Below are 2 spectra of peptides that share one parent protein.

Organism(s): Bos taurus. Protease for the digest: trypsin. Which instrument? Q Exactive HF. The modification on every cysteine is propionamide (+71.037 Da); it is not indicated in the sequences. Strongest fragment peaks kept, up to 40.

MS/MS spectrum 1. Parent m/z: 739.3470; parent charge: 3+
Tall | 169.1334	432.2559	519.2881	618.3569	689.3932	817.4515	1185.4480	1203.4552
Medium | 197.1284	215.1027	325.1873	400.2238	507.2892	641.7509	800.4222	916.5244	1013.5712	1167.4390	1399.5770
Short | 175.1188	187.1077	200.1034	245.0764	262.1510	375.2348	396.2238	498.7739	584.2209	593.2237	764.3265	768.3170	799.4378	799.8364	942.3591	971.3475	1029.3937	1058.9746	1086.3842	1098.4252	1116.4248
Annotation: y1 (175.1188), y2 (262.1510), y3 (375.2348), y4 (432.2559), y5 (519.2881), y6 (618.3569), y7 (689.3932), y8 (817.4515), y9 (916.5244), y10 (1013.5712), y10^2+ (507.2892), y20^2+ (1058.9746), b2 (215.1027), b7 (768.3170), b8 (942.3591), b9 (1029.3937), b10 (1116.4248), b11 (1203.4552), b13 (1399.5770), b14^2+ (764.3265), b15^2+ (799.8364), y8-H2O (799.4378), y8-NH3 (800.4222), y8-H2O^2+ (400.2238), y10-NH3^2+ (498.7739), b11-H2O (1185.4480), b11-H2O^2+ (593.2237), b12-H2O^2+ (641.7509), a2 (187.1077), int(PV-CO) (169.1334), int(PV) (197.1284), int(QA) (200.1034), int(DE) (245.0764), int(PVQ) (325.1873), int(PVQA) (396.2238)
Likeliest peptide: VDEETGHCSSSPVQAVSGISR (prob. 99%)

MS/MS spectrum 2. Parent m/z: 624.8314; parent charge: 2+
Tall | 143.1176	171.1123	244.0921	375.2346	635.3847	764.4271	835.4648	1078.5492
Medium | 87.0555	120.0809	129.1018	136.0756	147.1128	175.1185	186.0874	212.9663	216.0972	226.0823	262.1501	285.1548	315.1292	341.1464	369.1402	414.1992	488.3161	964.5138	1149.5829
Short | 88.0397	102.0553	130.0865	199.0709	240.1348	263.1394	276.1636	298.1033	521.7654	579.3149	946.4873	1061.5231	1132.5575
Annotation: y1 (175.1185), y2 (262.1501), y3 (375.2346), y4 (488.3161), y5 (635.3847), y6 (764.4271), y7 (835.4648), y8 (964.5138), y9 (1078.5492), y10 (1149.5829), b2 (171.1123), b3 (285.1548), b4 (414.1992), y8-H2O (946.4873), y9-NH3 (1061.5231), y10-NH3 (1132.5575), a2 (143.1176), int(AN) (186.0874), int(NE-CO) (216.0972), int(NE-H2O) (226.0823), int(NE) (244.0921), int(ANE) (315.1292), immonium N (87.0555), immonium E (102.0553), immonium F (120.0809)
Likeliest peptide: VANEAEFILSR (prob. 99%)

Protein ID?
Lipopolysaccharide-responsive and beige-like anchor protein (LRBA, A0A3Q1MGD3).